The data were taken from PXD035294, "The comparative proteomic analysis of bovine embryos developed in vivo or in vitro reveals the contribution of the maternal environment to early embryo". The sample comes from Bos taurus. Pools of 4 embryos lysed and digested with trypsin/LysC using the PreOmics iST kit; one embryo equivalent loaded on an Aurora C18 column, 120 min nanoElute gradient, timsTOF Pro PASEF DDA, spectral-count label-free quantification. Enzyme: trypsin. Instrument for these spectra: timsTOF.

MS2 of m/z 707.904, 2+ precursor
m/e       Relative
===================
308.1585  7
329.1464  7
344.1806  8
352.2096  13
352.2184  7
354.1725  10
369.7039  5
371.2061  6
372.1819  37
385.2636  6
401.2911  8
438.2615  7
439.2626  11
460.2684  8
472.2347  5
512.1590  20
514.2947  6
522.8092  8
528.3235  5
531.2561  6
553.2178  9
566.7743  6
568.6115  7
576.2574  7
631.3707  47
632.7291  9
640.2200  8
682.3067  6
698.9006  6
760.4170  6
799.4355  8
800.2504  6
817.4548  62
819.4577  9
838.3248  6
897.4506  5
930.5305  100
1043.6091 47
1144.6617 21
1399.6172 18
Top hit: AAQTLLWTELIR
Probability correct: 99%
Alternatives: nothing close
Elemental formula: C65H107N17O18
Calculated monoisotopic mass: 1413.7980 Da
Bond coverage: 6 of 11
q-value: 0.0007
Protein: NADH dehydrogenase [ubiquinone] iron-sulfur protein 8, mitochondrial (NDUFS8, P42028)
Protein positions: 57-68
Species: Bos taurus
Peak identities: y3 at 401.2911, y5 at 631.3707, y6 at 817.4548, y7 at 930.5305, y8 at 1043.6091, y9 at 1144.6617, b4 at 372.1819, y6-H2O at 799.4355, b4-H2O at 354.1725, parent-H2O++ at 698.9006, int. TEL at 344.1806, int. TLLW at 514.2947